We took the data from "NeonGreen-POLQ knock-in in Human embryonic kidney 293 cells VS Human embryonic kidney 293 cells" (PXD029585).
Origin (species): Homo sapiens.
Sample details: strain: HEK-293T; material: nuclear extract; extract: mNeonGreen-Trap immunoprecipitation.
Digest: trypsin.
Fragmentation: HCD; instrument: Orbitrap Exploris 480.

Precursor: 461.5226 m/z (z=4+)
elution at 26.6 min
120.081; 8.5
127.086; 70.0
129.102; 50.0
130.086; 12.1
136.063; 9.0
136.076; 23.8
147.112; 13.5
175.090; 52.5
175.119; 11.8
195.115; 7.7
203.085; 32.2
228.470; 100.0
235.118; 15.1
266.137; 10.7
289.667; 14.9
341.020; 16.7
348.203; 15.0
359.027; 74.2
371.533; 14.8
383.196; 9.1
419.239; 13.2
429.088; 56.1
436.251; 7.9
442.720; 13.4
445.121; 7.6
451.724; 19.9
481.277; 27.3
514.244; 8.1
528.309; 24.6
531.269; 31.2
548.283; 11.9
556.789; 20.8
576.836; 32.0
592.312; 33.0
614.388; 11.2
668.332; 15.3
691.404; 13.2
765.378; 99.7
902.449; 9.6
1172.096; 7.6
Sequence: KPPTGPLPPSKEPLKEK - strong, 90%
PTMs: none
Formula: C85H143N21O24
Mass error: -0.1 ppm
Explained intensity: 19%
Cleavages seen: 6 of 16
From protein: Protein PRRC2A (PRRC2A, P48634)
Residues: 1196-1212
Protein's organism: Homo sapiens
Measured neutral mass: 1842.061 Da
Order not shown by the fragments: K1-G5, P9-E12, P13-E16
Interpreted peaks:
* 129.102 = y1-H2O
* 130.086 = y1-NH3
* 147.112 = y1
* 289.667 = b6²⁺
* 481.277 = b5
* 528.309 = y9²⁺
* 576.836 = y10²⁺
* 614.388 = y5
* 691.404 = b7